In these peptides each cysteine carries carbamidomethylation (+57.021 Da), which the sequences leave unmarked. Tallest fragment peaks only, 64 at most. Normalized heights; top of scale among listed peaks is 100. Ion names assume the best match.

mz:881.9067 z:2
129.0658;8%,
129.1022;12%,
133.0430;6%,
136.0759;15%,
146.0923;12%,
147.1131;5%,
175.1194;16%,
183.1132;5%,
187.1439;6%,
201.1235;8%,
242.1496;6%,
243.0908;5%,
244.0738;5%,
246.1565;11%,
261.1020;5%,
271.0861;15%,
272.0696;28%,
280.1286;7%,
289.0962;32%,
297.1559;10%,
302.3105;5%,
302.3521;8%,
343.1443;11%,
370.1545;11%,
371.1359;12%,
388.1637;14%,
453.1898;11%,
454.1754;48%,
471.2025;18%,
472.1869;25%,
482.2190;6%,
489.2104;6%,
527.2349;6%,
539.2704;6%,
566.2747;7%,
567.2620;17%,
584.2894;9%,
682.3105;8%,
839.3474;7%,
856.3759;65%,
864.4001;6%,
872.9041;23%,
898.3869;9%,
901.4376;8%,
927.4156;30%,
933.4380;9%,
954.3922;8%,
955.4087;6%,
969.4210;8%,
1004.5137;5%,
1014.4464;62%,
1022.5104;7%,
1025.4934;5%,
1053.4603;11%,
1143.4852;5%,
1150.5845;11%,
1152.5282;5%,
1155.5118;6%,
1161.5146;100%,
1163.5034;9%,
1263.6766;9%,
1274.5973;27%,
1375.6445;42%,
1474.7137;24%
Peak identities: 175.1194 y1, 482.2190 y3, 856.3759 y6, 927.4156 y7, 1014.4464 y8, 1161.5146 y9, 1274.5973 y10, 1375.6445 y11, 1474.7137 y12, 289.0962 b2, 388.1637 b3, 489.2104 b4, 839.3474 y6-NH3, 271.0861 b2-H2O, 272.0696 b2-NH3, 370.1545 b3-H2O, 371.1359 b3-NH3, 471.2025 b4-H2O, 472.1869 b4-NH3, 584.2894 b5-H2O, 261.1020 a2, 872.9041 prec-H2O²⁺, 183.1132 internal VT-H2O, 201.1235 internal VT, 133.0430 imm C(cam), 136.0759 imm Y
What it could be:
1. QCVTIFSAPNYCFR 0.99
PTMs: only the fixed ones | Theoretical neutral mass: 1761.7967 Da | Error: +1.2 ppm | Share of listed intensity explained: 64% | Backbone bonds with an ion: 9 of 13 | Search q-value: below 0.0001 | Measured neutral mass: 1761.799 Da | Order not shown by the fragments: Q1-C2, P9-Y11, C12-F13

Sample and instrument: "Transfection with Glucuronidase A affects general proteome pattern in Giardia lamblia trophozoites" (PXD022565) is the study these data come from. Biological source: Giardia duodenalis assemblage B. Proteins were subjected to digestion with trypsin. Precursors were fragmented using HCD; instrument: Q Exactive HF.